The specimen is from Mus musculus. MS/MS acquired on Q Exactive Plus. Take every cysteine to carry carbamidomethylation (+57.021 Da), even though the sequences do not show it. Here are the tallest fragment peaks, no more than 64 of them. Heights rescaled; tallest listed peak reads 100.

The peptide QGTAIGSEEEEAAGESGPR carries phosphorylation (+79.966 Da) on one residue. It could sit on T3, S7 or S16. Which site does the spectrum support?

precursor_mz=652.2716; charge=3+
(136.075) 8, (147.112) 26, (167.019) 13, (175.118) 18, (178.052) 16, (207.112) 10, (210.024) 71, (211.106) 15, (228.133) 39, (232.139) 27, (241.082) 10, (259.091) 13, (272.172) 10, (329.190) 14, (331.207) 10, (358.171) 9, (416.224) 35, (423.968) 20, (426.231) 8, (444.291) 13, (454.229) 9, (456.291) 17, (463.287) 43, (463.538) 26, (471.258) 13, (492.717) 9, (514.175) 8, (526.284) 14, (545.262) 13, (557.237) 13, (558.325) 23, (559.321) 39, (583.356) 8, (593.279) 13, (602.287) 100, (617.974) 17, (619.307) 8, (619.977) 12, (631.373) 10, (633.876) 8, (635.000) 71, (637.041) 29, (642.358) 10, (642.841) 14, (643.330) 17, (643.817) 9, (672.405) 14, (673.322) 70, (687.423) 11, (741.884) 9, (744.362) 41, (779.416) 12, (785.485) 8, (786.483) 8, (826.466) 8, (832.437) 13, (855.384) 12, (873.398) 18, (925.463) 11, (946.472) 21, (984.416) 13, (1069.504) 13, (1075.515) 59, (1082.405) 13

The site is S7: QGTAIGS[Phospho]EEEEAAGESGPR. S7, not T3, is consistent with b4 at 358.171 and b5 at 471.258. Localization to S7 is in line with y4 at 416.224, y6 at 602.287 and y7 at 673.322; localization to S16 is not.

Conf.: confident
Ion assignments:
y1 175.12
y2 272.17
y3 329.19
b4 358.17
y4 416.22
b5-NH3 454.23
b5 471.26
y10-H2O++ 492.72
y5 545.26
y11-H2O++ 557.24
y6 602.29
y7 673.32
y8 744.36
b9-H3PO4 855.38
y9 873.40
b10-H3PO4 984.42
b10 1082.41